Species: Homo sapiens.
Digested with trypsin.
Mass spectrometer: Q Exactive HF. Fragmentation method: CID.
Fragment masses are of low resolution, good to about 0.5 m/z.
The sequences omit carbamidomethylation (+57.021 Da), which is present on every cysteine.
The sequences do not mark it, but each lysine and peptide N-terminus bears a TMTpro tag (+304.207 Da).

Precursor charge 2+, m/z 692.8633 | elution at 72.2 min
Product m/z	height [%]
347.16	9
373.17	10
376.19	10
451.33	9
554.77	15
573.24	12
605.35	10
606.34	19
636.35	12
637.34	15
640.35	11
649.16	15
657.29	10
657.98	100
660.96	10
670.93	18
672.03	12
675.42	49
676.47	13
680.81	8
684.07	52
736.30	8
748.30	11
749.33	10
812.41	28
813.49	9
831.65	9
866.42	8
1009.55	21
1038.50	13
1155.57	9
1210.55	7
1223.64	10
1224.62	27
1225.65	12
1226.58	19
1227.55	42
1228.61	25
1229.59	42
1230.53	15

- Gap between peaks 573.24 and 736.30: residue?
  The distance between the peaks is 163.06, which fits the residue mass of tyrosine (Y), 163.06.

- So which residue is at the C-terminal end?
  Arginine [R].

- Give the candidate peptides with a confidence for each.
  ACLYPEATR
Posterior probability: 0.98

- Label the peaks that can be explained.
  y3 = 347.16, b1 = 376.19, y5 = 573.24, prec-H2O(2+) = 684.07, y6 = 736.30, b4 = 812.41, b4+i = 813.49, y8 = 1009.55, b6 = 1038.50, b8 = 1210.55

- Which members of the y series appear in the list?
  y3, y5, y6 and y8.

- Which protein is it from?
  Intraflagellar transport protein 70A (IFT70A, Q86WT1), residues 92 to 100.